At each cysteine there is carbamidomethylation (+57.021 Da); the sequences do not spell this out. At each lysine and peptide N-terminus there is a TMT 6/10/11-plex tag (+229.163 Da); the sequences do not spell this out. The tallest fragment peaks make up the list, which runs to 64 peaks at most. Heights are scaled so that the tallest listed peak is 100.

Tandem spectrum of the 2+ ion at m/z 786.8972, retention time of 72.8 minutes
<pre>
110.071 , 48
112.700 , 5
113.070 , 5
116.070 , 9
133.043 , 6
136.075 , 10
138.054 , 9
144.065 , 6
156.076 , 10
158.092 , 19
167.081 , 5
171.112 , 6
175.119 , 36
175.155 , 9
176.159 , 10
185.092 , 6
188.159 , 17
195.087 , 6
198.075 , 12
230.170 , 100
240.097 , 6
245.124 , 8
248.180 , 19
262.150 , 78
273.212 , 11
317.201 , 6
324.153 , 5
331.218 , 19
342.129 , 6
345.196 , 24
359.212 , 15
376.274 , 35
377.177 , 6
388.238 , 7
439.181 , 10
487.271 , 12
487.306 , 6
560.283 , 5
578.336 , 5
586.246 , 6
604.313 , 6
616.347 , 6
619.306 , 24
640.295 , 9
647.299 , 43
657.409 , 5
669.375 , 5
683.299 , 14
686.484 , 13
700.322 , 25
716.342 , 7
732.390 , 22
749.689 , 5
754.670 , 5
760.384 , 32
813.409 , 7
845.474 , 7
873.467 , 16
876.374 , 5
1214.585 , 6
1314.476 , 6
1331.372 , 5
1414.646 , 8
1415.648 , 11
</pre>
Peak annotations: 133.043 (immonium C(cam)) | 158.092 (y1-NH3+) | 175.119 (y1+) | 230.170 (tag ion) | 245.124 (y2-NH3+) | 262.150 (y2+) | 324.153 (internal PPE) | 331.218 (a1+) | 342.129 (internal PED) | 359.212 (b1+) | 377.177 (y3+) | 439.181 (internal PPED) | 487.271 (b2+) | 586.246 (y5-NH3+) | 619.306 (a3+) | 647.299 (b3+) | 683.299 (y6-NH3+) | 700.322 (y6+) | 732.390 (a4+) | 760.384 (b4+) | 813.409 (y7+) | 845.474 (a5+) | 873.467 (b5+) | 1214.585 (y10+)
Rank 1: EQCLLPPEDSR (prob. 99%)
PTMs: only the fixed ones
Chemical formula: C63[13C]4H110N17[15N]O23S
Theoretical neutral mass: 1571.7816 Da
Precursor mass error: -1.1 ppm
Explained intensity: 57%
Bonds covered: 8 of 10
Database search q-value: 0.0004
Source protein: Catechol O-methyltransferase domain-containing protein 1 (COMTD1, Q86VU5)
Position in protein: 43-53

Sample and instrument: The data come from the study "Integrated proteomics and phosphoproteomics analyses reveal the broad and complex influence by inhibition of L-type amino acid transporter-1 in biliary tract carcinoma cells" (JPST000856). This one is from Homo sapiens. Sample details: strain: KKU-213; material: biliary tract cancer cells; extract: whole proteome. Digest: trypsin. Spectra from Q Exactive.